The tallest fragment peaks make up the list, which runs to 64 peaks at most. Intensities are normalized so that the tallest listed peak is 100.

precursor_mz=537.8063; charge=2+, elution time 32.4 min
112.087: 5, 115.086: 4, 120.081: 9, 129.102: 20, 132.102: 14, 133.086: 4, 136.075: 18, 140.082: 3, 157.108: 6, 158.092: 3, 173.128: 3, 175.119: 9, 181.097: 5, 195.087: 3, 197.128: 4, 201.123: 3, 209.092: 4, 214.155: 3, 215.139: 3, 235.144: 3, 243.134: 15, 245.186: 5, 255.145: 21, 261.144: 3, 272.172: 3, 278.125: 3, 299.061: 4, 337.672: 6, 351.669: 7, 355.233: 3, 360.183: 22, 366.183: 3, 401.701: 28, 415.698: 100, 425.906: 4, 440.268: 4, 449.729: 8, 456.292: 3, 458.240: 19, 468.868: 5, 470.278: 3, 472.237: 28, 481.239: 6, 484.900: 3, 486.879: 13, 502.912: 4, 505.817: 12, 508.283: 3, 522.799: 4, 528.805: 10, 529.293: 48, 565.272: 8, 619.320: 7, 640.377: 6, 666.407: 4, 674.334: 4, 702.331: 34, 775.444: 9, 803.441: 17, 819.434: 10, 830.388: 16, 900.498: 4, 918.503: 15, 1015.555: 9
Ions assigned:
- y1+, 175.119
- y2+, 272.172
- y5+, 619.320
- y7+, 819.434
- y8+, 918.503
- b4+, 456.292
- b6+, 640.377
- b7+, 803.441
- b8+, 900.498
- y1-H2O+, 157.108
- y1-NH3+, 158.092
- y2-NH3+, 255.145
- a7+, 775.444
- precursor-H2O++, 528.805
- precursor-NH3++, 529.293
- immonium R-NH3, 112.087
- immonium Y, 136.075
Peptide candidates:
- RVSLPSYPR (0.99)
Calculated mass: 1073.5982 Da | Precursor error: -0.1 ppm | Explained intensity: 29% | Protein match: Neurocan core protein (NCAN, O14594) | Residues: 110-118 | Taxon: Homo sapiens | Measured neutral mass: 1073.598 Da | Residues whose order the peaks leave open: S3-L4, P5-S6

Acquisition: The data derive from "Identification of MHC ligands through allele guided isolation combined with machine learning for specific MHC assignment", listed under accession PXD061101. Species sampled: Homo sapiens. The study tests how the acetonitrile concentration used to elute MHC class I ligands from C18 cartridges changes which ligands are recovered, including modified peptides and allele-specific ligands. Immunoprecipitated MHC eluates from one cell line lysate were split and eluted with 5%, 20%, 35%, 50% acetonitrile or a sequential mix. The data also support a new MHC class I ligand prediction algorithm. Conditions of this sample: strain: LP-1; material: cell line MHC class I immunopeptides; extract: sequential acetonitrile elution (mix). Was there a digestion step? No, the peptides were measured without protease treatment. Spectra were acquired by HCD fragmentation; the instrument was Q Exactive.